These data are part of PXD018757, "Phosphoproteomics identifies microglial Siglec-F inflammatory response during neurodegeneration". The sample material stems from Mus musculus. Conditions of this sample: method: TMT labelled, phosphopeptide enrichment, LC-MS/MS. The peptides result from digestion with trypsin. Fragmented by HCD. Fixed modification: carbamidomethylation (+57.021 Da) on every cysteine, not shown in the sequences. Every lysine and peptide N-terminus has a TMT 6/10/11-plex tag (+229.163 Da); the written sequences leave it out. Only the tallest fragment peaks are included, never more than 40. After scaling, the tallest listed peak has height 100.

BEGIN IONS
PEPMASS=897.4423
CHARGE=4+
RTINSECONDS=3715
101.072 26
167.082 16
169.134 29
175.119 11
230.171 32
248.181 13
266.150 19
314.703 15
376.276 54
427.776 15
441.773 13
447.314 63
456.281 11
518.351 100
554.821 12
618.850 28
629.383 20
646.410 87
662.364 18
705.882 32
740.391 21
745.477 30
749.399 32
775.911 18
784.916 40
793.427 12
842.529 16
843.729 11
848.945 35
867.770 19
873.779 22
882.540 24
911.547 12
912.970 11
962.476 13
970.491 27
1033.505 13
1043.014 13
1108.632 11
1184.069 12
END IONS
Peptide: ARPSQLPEQSSSAQQNGSVS(+79.97)DIS(+79.97)PVQAAK at M+1
Est. probability: 0.45
Next best: ARPSQLPEQSSSAQQNGS(+79.97)VSDIS(+79.97)PVQAAK at M+1 - 0.40; ARPSQLPEQSSSAQQN(+0.98)GS(+79.97)VS(+79.97)DISPVQAAK - 0.10
From protein: Kinesin-like protein KIF2A (Kif2a, P28740)
Position in protein: 117-145
Species: Mus musculus
Measured neutral mass: 3585.740 Da (M+1 peak)
Fragment ions, taking the likeliest candidate: y1 376.276, y2 447.314, y3 518.351, y4 646.410, y5 745.477, y6 842.529, b6 882.540, b6^2 441.773, b8 1108.632, b8^2 554.821, b9^2 618.850, b10^2 662.364, b11^2 705.882, b12^2 749.399, b13^2 784.916, b14^2 848.945, b15^2 912.970, y4-NH3 629.383, y7-H3PO4 911.547, y7-H3PO4^2 456.281, b12-H2O^2 740.391, b13-H2O^2 775.911, b18-NH3^2 1033.505, imm(Q) 101.072, intact tag 230.171